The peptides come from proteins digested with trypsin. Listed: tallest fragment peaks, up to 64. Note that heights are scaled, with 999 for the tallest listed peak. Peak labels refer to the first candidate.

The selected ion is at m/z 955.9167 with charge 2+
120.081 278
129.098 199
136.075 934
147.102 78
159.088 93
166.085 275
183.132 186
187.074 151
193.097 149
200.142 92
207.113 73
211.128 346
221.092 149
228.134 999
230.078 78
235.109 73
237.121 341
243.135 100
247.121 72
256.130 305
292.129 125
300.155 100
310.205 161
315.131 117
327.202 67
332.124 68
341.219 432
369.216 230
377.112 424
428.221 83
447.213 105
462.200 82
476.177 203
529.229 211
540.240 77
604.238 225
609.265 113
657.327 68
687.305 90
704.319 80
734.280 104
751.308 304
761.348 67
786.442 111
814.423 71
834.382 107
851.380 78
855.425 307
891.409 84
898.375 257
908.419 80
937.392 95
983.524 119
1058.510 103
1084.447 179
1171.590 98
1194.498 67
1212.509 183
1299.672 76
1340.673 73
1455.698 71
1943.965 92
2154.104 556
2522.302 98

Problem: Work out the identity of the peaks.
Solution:
| m/z | ion |
|---|---|
| 120.081 | F immonium |
| 136.075 | Y immonium |
| 166.085 | y1 |
| 230.078 | b2 |
| 237.121 | y2 |
| 292.129 | int(GYA) |
| 300.155 | int(LEG) |
| 315.131 | int(GEQ) |
| 377.112 | b3 |
| 462.200 | int(FGEQ) |
| 476.177 | b4 |
| 540.240 | b5-CH4SO |
| 604.238 | b5 |
| 687.305 | b6-CH4SO |
| 734.280 | b6-NH3 |
| 751.308 | b6 |
| 834.382 | b7-CH4SO |
| 898.375 | b7 |
| 937.392 | b8-H2O |
| 1084.447 | b9 |
| 1194.498 | b10-H2O |
| 1212.509 | b10 |

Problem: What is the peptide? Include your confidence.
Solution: NDM[Oxidation]VQFFGEQLEGYAF
Chance of being right: 0.99

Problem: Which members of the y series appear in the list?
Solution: y1 and y2.